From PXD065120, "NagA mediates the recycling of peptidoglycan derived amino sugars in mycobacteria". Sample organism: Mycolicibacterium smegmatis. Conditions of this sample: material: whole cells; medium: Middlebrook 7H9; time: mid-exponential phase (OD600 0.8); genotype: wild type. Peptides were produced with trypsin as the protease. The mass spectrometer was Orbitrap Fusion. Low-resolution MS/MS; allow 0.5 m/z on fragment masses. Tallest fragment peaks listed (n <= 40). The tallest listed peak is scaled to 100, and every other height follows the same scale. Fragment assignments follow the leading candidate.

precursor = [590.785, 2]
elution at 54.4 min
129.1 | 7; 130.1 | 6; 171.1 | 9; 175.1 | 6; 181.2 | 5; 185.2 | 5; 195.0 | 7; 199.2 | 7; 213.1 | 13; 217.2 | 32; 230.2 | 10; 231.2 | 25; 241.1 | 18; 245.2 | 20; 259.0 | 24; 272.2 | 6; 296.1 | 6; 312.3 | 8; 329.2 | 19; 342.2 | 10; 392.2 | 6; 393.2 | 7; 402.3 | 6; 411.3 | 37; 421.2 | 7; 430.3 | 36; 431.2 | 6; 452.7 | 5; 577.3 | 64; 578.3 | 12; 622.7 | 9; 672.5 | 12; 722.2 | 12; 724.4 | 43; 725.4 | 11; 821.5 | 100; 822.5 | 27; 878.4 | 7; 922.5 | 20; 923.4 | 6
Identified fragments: y1 at 175.1; a2 at 231.2; b2-H2O at 241.1; b2 at 259.0; y2 at 272.2; y3-NH3 at 312.3; y3 at 329.2; b3-H2O at 342.2; y7-H2O^2 at 402.3; y7^2 at 411.3; y4 at 430.3; y4+i at 431.2; y5 at 577.3; y5+i at 578.3; y6 at 724.4; y6+i at 725.4; y7 at 821.5; y7+i at 822.5; y8 at 922.5; y8+i at 923.4
Peptide: EETPFFTGPR (confidence 99%)
Mods: none
Chemical formula: C54H77N13O17
Intensity explained: 71%
Backbone bonds with an ion: 8 of 9
Protein's organism: Mycolicibacterium smegmatis
Residues the ladder does not order: none